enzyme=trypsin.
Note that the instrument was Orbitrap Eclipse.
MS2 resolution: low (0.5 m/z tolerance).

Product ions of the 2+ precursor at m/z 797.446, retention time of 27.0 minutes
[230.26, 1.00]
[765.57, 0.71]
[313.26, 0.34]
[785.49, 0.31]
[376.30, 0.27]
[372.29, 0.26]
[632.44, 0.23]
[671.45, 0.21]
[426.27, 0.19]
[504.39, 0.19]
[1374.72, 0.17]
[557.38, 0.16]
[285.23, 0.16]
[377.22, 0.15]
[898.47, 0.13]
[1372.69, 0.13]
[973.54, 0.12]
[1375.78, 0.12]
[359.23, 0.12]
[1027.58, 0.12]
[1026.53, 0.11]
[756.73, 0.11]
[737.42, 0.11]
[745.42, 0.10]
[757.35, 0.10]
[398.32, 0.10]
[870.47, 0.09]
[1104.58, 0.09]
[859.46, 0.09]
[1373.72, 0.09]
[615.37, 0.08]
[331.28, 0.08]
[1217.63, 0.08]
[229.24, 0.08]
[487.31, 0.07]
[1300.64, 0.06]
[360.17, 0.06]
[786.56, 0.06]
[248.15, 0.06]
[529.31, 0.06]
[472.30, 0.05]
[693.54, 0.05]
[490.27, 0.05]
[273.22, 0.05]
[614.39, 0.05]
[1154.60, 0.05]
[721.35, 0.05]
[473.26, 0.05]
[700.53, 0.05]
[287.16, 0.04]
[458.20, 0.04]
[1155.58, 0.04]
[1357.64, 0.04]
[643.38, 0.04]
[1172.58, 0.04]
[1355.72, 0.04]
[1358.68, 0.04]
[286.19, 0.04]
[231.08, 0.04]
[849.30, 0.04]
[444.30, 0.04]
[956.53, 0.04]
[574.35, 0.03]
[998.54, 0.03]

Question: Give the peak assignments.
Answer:
376.30	y1 +K[+229.1629]
504.39	y2 +Q
632.44	y3 +Q
745.42	y4 +I
859.46	y5 +N
973.54	y6 +N
1104.58	y7 +M
1217.63	y8 +I
377.22	b1 +[+229.1629]-M[+15.9949]
490.27	b2 +I
849.30	b5 +MNN
359.23	y1-NH3
614.39	y3-H2O
615.37	y3-NH3
956.53	y6-NH3
472.30	b2-H2O

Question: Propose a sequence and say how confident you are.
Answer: [+229.1629]-M[+15.9949]IMNNIQQK[+229.1629]
Confidence: 99%

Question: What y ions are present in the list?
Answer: y1, y2, y3, y4, y5, y6, y7 and y8.